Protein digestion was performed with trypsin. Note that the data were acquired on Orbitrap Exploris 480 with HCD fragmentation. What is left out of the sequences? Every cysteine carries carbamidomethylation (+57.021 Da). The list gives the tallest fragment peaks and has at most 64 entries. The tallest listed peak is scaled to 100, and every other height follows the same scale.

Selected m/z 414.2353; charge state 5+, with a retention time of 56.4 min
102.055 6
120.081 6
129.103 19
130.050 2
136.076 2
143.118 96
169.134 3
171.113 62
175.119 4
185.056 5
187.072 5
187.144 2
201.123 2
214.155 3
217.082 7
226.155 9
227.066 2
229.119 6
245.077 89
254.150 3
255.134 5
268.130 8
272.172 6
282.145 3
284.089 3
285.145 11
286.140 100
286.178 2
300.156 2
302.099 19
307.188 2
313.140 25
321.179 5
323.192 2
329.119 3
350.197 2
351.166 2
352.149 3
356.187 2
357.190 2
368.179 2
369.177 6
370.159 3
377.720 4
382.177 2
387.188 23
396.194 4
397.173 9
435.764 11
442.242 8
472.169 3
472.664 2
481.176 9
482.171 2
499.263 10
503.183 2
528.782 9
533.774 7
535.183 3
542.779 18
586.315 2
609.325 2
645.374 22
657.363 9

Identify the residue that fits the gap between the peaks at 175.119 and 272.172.
gap=97.053; residue=proline (P); residue mass=97.053

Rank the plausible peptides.
RVRNDLENSLPKPYLPR
Est. probability: 0.99
Runners-up: -

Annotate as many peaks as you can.
y5: 645.374
b9++: 542.779
y7++: 435.764
b8++: 499.263
y11++: 657.363
b7++: 442.242
b9-H2O++: 533.774
b2-NH3++: 120.081
y2: 272.172
Imm-E: 102.055
b5++: 321.179
b6++: 377.720
y1: 175.119
Imm-Y: 136.076
y5++: 323.192

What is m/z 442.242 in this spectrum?
The identity of the m/z 442.242 peak is b7++: the first 7 residues (RVRNDLE), charge 2+.